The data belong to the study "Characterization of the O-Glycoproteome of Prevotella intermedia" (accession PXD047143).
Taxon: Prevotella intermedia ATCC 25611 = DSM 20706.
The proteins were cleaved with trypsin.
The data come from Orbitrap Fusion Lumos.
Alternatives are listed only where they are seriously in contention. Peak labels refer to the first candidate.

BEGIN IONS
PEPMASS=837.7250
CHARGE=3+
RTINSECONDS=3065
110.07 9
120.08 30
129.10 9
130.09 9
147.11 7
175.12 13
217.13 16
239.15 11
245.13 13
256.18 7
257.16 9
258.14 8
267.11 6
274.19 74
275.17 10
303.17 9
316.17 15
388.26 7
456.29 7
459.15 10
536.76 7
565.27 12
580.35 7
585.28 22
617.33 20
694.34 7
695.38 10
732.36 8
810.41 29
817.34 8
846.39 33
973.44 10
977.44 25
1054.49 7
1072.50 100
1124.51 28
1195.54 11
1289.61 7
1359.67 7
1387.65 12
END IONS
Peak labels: {"120.08": "b2-17(2+)", "129.10": "y1-18", "130.09": "y1-17", "147.11": "y1", "217.13": "int PF-28", "239.15": "b2-17", "245.13": "int PF", "256.18": "b2", "257.16": "y2-18", "258.14": "y2-17", "275.17": "y2", "316.17": "int PFA", "388.26": "y3", "536.76": "b9(2+)", "580.35": "b5", "585.28": "b10(2+)", "617.33": "y6", "694.34": "b12(2+)", "695.38": "b6", "732.36": "y7", "810.41": "b7", "846.39": "y8", "977.44": "y9", "1054.49": "b9-18", "1072.50": "b9", "1124.51": "y10", "1195.54": "y11", "1359.67": "a12", "1387.65": "b12"}
Possible identities:
  VRPNIDDFDPFAFMNDGGDIQK, secure
Precursor error: -0.2 ppm | Backbone bonds with an ion: 15 of 21 | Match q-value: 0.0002 | Cleavage: one end was not made by the enzyme